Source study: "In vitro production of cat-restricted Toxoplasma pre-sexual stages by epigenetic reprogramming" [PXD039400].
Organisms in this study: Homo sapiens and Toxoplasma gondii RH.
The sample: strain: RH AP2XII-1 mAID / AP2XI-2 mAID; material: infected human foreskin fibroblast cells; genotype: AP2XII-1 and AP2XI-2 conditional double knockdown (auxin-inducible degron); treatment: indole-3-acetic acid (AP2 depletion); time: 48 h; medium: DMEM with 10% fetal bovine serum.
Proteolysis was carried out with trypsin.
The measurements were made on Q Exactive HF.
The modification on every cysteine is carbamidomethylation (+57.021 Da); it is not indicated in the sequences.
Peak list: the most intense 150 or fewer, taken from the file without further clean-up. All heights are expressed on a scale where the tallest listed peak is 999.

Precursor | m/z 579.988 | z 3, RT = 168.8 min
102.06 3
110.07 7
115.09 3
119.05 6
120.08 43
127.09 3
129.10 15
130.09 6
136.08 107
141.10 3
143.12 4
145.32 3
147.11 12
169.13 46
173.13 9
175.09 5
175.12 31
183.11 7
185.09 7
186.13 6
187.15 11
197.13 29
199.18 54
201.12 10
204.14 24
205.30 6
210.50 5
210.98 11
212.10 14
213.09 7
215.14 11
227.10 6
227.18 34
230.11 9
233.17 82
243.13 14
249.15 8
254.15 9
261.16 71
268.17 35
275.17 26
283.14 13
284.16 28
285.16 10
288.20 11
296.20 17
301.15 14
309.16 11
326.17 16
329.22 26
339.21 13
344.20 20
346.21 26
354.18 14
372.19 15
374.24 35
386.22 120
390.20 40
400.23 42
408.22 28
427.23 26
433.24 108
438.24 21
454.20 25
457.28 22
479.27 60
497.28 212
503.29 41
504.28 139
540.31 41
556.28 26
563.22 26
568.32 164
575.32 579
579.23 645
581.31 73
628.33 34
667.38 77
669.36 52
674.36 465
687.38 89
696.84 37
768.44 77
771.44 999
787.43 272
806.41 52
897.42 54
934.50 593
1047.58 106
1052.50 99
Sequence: LFLETTVYPVAASAAGK
Probability: 0.99
Mods: none; Elemental formula: C81H128N18O24; Share of listed intensity explained: 52%; Bond coverage: 12 of 16; Protein: Putative transmembrane protein (BN1205_097110, B6K8Z6); Location: 309-325; Observed mass: 1736.942 Da; Order taken from the database: L1-F2, T5-V7, P9-V10
Matched peaks:
102.06	imm(E)
120.08	imm(F)
129.10	y1-H2O
130.09	y1-NH3
136.08	imm(Y)
147.11	y1
169.13	internal PV-CO
173.13	internal TV-CO
183.11	internal TV-H2O
186.13	y2-H2O
197.13	internal PV
201.12	internal TV
204.14	y2
212.10	internal AAS-H2O
215.14	internal LE-CO
230.11	internal AAS
233.17	a2
243.13	internal LE
261.16	b2
268.17	internal PVA
275.17	y3
301.15	internal AASA
339.21	internal PVAA
346.21	y4
374.24	b3
386.22	y9^2
390.20	internal FLE
433.24	y5
503.29	b4
504.28	y6
575.32	y7
687.38	b6-H2O
771.44	y9
934.50	y10